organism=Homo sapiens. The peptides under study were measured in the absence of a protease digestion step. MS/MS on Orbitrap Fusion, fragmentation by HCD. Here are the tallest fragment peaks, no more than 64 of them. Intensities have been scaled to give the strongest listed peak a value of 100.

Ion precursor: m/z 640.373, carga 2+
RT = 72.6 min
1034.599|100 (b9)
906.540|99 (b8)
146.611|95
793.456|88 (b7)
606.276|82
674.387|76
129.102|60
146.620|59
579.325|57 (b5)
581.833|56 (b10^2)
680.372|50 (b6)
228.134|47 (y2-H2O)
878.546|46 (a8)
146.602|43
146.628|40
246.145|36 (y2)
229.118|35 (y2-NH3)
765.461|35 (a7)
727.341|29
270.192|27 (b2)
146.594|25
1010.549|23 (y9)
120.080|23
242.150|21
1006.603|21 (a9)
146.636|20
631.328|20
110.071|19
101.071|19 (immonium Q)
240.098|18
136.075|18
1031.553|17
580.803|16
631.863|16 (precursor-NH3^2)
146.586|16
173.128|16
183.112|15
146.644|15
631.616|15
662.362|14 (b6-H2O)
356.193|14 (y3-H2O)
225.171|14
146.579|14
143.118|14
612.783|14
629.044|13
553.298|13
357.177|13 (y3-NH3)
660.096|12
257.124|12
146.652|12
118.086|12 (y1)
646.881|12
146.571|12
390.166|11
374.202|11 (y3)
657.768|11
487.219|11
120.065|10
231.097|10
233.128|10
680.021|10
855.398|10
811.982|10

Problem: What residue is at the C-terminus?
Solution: Valine [V].

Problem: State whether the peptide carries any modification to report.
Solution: No, none to report.

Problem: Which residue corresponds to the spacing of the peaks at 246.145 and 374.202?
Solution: Observed 128.057, residue mass 128.059, matched to glutamine (Q).

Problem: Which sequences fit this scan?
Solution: RLPPDTLLQQV
Reliability: firm, 99%
Alternative assignments: none found

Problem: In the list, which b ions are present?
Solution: b2, b5, b6, b7, b8, b9 and b10.

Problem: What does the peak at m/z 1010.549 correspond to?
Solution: It is y9 at m/z 1010.549: the last 9 residues (PPDTLLQQV), charge 1+.

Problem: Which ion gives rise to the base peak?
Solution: The ion b9 accounts for m/z 1034.599: the first 9 residues (RLPPDTLLQ), charge 1+.